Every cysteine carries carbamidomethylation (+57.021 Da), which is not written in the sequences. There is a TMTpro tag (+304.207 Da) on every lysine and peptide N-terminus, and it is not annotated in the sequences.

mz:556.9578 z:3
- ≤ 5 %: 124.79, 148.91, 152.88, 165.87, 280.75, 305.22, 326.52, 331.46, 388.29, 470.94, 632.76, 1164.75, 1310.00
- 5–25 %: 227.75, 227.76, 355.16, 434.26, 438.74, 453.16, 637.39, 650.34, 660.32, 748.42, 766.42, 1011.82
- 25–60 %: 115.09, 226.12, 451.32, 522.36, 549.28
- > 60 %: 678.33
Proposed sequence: EDEPQEDAK
Probability: 99%
Alternative assignments: none in contention
Mods: only the fixed ones | Monoisotopic mass: 1667.8499 Da | Precursor mass error: +1.0 ppm | Explained intensity: 75% | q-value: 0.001 | From protein: E3 ubiquitin-protein ligase HECTD1 (HECTD1, Q9ULT8) | Measured neutral mass: 1667.852 Da | Order not fixed by the main ion series: P4-Q5
Fragment annotation:
* 451.32 = y1
* 522.36 = y2
* 637.39 = y3
* 766.42 = y4
* 434.26 = b1
* 549.28 = b2
* 678.33 = b3
* 748.42 = y4-H2O
* 438.74 = y5-H2O 2+
* 660.32 = b3-H2O
* 650.34 = a3
* 226.12 = int(PQ)
* 355.16 = int(EPQ)
* 305.22 = whole tag

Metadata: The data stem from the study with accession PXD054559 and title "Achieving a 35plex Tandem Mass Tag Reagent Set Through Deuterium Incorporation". This one is from Homo sapiens. Sample details: material: cells. Digestion protease: trypsin. Fragmented by HCD.